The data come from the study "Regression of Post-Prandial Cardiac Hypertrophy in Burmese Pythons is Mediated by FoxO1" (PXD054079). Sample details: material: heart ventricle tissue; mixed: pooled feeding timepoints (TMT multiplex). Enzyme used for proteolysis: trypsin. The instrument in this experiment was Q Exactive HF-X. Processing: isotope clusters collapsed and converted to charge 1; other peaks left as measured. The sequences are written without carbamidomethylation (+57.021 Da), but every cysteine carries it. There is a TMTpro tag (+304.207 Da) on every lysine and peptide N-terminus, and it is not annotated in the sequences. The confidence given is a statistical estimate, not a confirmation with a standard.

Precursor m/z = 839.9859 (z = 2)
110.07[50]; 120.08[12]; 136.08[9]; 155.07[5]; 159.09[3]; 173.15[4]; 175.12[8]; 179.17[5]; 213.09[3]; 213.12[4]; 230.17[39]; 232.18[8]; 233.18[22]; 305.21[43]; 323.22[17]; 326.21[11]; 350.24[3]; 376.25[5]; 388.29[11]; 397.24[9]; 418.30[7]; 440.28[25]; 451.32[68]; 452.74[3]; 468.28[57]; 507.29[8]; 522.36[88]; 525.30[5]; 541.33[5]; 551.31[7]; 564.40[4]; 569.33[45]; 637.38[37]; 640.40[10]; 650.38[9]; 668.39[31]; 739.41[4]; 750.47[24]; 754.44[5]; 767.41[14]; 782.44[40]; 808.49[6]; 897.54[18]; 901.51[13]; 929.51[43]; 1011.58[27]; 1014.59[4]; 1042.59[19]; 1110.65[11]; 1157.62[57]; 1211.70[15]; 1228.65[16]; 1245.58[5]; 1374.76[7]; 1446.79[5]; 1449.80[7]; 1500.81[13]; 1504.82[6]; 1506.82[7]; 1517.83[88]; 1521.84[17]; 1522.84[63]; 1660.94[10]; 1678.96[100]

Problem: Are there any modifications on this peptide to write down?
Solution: The answer is no.

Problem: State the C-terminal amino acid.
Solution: It is lysine (K).

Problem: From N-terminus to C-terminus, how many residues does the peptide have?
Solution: It contains 9 residues.

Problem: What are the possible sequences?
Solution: YTVNFLDAK - 99%

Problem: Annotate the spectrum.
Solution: [(120.08, "imm(F)"), (136.08, "imm(Y)"), (305.21, "intact tag"), (440.28, "a1"), (451.32, "y1"), (468.28, "b1"), (522.36, "y2"), (541.33, "a2"), (551.31, "b2-H2O"), (569.33, "b2"), (637.38, "y3"), (640.40, "a3"), (650.38, "b3-H2O"), (668.39, "b3"), (750.47, "y4"), (754.44, "a4"), (782.44, "b4"), (897.54, "y5"), (901.51, "a5"), (929.51, "b5"), (1011.58, "y6"), (1014.59, "a6"), (1042.59, "b6"), (1110.65, "y7"), (1157.62, "b7"), (1211.70, "y8"), (1228.65, "b8"), (1678.96, "prec")]

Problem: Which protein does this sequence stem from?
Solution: Histone-arginine methyltransferase CARM1 (CARM1, A0A9F2QXT6), residues 332 to 340.